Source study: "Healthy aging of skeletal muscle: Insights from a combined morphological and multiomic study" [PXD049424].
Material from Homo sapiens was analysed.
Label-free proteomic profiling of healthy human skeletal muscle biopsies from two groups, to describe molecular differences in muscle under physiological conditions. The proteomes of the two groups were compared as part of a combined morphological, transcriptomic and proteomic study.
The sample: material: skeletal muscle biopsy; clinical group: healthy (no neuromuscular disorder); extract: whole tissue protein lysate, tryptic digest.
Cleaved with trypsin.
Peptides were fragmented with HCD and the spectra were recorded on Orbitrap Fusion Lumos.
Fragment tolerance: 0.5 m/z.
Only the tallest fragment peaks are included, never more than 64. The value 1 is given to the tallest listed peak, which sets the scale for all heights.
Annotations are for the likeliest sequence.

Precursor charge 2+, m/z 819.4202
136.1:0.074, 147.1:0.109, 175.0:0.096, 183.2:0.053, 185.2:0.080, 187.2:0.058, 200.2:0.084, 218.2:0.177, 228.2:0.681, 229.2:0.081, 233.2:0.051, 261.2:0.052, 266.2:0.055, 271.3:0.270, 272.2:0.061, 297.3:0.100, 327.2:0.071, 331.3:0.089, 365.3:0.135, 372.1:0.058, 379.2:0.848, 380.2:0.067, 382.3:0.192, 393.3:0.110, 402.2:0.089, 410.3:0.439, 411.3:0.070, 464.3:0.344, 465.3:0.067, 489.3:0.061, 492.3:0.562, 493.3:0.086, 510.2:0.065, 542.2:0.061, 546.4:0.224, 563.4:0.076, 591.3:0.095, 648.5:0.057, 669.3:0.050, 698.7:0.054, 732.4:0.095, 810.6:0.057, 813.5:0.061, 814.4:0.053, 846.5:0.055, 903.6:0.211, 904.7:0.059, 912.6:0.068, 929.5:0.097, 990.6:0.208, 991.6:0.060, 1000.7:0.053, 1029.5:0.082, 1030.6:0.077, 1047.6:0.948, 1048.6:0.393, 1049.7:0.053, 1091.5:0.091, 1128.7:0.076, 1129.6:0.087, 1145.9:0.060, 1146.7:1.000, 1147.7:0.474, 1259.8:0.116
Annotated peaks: 147.1: y1+ +K; 218.2: y2+ +A; 331.3: y3+ +I; 402.2: y4+ +A; 489.3: y5+ +S; 546.4: y6+ +G; 732.4: y7+ +W; 846.5: y8+ +N; 903.6: y9+ +G; 990.6: y10+ +S; 1047.6: y11+ +G; 1146.7: y12+ +V; 1259.8: y13+ +I; 228.2: b2+ +KV; 379.2: b3+ +C(+47.98); 492.3: b4+ +I; 591.3: b5+ +V; 648.5: b6+ +G; 1029.5: y11-H2O+; 1128.7: y12-H2O+; 1129.6: y12-NH3+; 464.3: a4+; 563.4: a5+; 200.2: y2-H2O+ or a2+; 810.6: precursor-H2O++; 380.2: b3+ 13C; 493.3: b4+ 13C; 904.7: y9+ 13C; 991.6: y10+ 13C; 1048.6: y11+ 13C; 1147.7: y12+ 13C
Suggested sequence: KVC(+47.98)IVGSGNWGSAIAK
Match confidence: fairly confident, 85%
Mods: trioxidation on C3
Molecular formula: C70H116N20O23S
Error: +0.9 ppm
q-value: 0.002
Stretches of unproven order: K1-V2